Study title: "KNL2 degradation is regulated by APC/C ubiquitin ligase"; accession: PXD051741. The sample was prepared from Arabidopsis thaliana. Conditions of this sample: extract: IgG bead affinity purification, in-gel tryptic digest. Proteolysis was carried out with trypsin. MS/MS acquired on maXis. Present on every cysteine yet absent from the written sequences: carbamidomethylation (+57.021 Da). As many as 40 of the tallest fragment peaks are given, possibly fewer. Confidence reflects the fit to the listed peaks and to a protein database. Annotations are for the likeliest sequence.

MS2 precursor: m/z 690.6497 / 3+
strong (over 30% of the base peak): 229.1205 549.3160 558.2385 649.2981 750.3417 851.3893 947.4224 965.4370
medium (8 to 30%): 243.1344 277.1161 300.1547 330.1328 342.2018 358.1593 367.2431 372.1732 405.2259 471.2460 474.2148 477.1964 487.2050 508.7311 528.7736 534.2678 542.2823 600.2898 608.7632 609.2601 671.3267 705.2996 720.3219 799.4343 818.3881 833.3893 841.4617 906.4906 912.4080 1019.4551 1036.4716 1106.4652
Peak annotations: 405.2259 y3, 534.2678 y4, 649.2981 y5, 750.3417 y6, 851.3893 y7, 965.4370 y8, 1036.4716 y9, 229.1205 b2, 342.2018 b3, 471.2460 b4, 600.2898 b5, 671.3267 b6, 818.3881 b7, 947.4224 b8, 833.3893 y7-H2O, 474.2148 y8-H2O^2, 1019.4551 y9-NH3, 1106.4652 y10-NH3, 912.4080 y16-H2O^2, 243.1344 internal LE, 277.1161 internal FE, 358.1593 internal DLE, 372.1732 internal LEE, 477.1964 internal EEAF, 487.2050 internal DLEE
Candidate sequences:
1. IDLEEAFESANTTDEMVR, probability 0.99
Chemical formula: C86H136N22O35S
Mass error: +0.7 ppm
Explained intensity: 75%
Backbone bonds with an ion: 14 of 17
Order taken from the database: I1-D2, M16-R18